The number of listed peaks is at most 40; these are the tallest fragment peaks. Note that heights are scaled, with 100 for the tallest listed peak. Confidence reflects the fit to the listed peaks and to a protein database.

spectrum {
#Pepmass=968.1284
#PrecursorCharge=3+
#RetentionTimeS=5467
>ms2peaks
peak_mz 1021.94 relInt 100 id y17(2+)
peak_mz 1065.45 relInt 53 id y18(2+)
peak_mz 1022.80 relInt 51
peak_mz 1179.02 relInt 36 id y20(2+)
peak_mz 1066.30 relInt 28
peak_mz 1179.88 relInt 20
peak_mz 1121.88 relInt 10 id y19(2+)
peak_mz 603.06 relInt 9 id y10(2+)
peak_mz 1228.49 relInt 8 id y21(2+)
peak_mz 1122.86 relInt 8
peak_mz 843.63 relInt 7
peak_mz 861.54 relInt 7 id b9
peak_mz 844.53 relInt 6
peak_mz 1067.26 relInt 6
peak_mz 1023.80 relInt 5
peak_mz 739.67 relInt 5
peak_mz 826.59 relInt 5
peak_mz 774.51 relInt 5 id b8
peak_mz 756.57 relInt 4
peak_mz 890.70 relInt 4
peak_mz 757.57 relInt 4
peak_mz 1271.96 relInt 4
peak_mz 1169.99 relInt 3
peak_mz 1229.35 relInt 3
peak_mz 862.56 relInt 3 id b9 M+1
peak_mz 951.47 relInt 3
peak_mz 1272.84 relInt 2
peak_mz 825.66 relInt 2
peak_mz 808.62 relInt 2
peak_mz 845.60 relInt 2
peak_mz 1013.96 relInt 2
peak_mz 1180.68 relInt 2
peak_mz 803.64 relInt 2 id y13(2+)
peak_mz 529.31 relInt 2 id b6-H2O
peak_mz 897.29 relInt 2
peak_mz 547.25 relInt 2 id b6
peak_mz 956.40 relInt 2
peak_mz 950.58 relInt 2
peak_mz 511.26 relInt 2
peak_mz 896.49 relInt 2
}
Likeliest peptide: SEGSSVNLSPPLEQC(pam)VPDRGQQYQGR
Chance of being right: 35%
Precursor neutral mass: 2901.363 Da

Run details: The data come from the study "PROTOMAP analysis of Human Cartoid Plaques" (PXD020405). Sample organism: Homo sapiens. Digestion: trypsin. The peptide ions were fragmented by CID. Fragment masses are of low resolution, good to about 0.5 m/z.